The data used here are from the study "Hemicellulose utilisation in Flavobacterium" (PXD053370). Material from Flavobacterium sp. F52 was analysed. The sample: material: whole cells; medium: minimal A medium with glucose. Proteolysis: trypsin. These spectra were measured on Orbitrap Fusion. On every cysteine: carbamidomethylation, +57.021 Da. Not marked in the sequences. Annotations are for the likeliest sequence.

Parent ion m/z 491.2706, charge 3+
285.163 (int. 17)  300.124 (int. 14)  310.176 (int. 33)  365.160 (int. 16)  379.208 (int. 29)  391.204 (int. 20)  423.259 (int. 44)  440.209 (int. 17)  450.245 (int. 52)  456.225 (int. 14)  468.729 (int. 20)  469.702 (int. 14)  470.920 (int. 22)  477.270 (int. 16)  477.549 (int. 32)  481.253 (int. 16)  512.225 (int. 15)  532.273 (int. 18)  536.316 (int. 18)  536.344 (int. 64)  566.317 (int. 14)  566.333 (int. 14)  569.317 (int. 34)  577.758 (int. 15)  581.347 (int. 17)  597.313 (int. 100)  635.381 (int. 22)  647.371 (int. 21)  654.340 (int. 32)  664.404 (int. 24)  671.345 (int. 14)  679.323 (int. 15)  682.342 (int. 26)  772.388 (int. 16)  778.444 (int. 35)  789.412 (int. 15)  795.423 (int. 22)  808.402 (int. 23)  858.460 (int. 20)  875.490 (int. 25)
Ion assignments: 310.176 y2; 423.259 y3; 536.344 y4; 664.404 y5; 778.444 y6; 875.490 y7; 379.208 b3; 450.245 b4; 597.313 b5; 808.402 b7; 647.371 y5-NH3; 858.460 y7-NH3; 671.345 y11-NH3++; 654.340 b11-H2O++; 569.317 a5
Possible peptides:
#1 LQHAFPNQLLYK	0.99
Modified residues: none | Backbone bonds with an ion: 8 of 11 | Order not shown by the fragments: L1-H3, Y11-K12